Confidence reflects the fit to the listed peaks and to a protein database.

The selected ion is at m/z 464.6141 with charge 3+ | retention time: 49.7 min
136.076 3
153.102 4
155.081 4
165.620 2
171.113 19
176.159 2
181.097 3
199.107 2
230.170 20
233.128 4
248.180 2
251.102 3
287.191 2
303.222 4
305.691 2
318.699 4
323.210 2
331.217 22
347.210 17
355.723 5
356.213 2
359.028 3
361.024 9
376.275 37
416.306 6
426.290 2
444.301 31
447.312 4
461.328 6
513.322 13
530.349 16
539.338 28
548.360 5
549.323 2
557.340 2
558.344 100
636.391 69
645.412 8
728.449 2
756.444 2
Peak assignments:
558.344 b3
636.391 y3
376.275 y1
444.301 b2
539.338 y2
331.217 b1
230.170 tag ion
171.113 int PT-CO
530.349 a3
416.306 a2
318.699 y3^2+
303.222 a1
181.097 int PT-H2O
136.076 Y immonium
756.444 b5
199.107 int PT
426.290 b2-H2O
728.449 a5
Leading candidate: [TMT6plex]-TLNPTPYK[TMT6plex] (0.98)
Mods: a TMT 6/10/11-plex tag on the N-terminus and a TMT 6/10/11-plex tag on K8 | Molecular formula: C59[13C]8H108N12[15N]2O17 | Calculated monoisotopic mass: 1390.8226 Da | Precursor mass error: -1.5 ppm | Backbone bonds with an ion: 6 of 7 | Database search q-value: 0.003 | Protein match: Nicotinate phosphoribosyltransferase (Naprt, Q9VQX4) | Position in protein: 523-530 | Taxon: Drosophila melanogaster | Neutral mass: 1390.820 Da | Residues whose order the peaks leave open: P4-T5

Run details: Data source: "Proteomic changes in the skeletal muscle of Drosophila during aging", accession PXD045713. Organism of origin: Drosophila melanogaster. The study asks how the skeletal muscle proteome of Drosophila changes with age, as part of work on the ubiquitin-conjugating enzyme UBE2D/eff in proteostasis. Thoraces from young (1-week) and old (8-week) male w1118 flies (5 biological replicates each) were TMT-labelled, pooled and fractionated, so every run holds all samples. Sample conditions: run type: fraction series; strain: w1118; material: thorax (skeletal muscle), male; mixed conditions: age 1 week and 8 weeks; fraction: 1. enzyme=trypsin. Instrument: Orbitrap Fusion, HCD.